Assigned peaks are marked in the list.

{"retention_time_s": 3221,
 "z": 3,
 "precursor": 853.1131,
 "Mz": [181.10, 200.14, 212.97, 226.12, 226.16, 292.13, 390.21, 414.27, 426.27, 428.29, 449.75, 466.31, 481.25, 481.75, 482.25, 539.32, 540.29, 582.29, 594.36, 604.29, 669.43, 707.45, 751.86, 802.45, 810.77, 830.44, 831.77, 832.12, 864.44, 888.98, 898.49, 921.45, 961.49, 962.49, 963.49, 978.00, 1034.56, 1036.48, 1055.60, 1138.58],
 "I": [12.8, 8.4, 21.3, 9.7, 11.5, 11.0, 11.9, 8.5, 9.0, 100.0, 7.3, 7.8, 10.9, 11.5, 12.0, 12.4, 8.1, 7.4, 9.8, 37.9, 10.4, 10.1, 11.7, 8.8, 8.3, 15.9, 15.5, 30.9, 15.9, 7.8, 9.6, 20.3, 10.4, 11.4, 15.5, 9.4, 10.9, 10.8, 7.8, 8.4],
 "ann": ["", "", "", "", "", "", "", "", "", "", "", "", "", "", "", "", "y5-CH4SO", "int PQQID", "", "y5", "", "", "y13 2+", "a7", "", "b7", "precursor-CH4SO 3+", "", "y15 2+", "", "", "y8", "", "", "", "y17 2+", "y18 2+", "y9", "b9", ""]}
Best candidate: VM[Oxidation]DKLNLPKPQQIDFAVPANM[Oxidation]R, 0.90
Calculated monoisotopic mass: 2556.3193 Da
Precursor error: -0.7 ppm
Share of listed intensity explained: 31%
Backbone bonds with an ion: 7 of 21
Neutral mass: 2556.317 Da

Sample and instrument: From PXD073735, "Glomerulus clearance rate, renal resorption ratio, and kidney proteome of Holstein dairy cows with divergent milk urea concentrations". Sample from Bos taurus. Experimental condition: strain: German Holstein; material: kidney cortex and medulla; medium: total mixed ration, 15% crude protein. The proteins were cleaved with trypsin. The mass spectrometer used for acquisition was Q Exactive HF.